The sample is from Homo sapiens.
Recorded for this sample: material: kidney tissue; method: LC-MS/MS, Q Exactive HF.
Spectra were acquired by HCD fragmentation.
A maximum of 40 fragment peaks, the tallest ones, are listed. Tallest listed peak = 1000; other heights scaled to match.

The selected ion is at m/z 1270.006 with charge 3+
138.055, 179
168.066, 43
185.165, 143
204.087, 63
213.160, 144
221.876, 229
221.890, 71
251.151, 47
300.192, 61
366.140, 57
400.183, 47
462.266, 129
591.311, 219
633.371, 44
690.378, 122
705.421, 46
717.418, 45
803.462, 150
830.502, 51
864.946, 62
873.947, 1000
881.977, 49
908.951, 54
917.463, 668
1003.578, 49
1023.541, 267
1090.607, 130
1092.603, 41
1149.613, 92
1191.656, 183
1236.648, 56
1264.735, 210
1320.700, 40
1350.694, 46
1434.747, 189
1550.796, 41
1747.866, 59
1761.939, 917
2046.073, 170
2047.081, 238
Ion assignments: [(185.165, "IV-28 internal"), (213.160, "IV internal"), (251.151, "HI internal"), (300.192, "LVS internal"), (462.266, "y4"), (591.311, "y5"), (690.378, "y6"), (803.462, "y7"), (864.946, "y17-18^2+"), (873.947, "y17^2+"), (908.951, "y18-17^2+"), (917.463, "y18^2+"), (1003.578, "y9"), (1023.541, "y20^2+"), (1090.607, "y10"), (1191.656, "y11"), (1320.700, "y12"), (1434.747, "y13"), (2046.073, "y20"), (2047.081, "y20 isotope")]
Leading candidate: [Acetyl]-NHIVGSPFKAKVTGQRLVSPGSANETSSILVESVTR
Posterior probability: 0.90
Other contenders: none
Modifications: acetylation on the N-terminus; Chemical formula: C165H275N49O54; Theoretical neutral mass: 3807.0279 Da; Share of listed intensity explained: 63%; Neutral mass: 3806.996 Da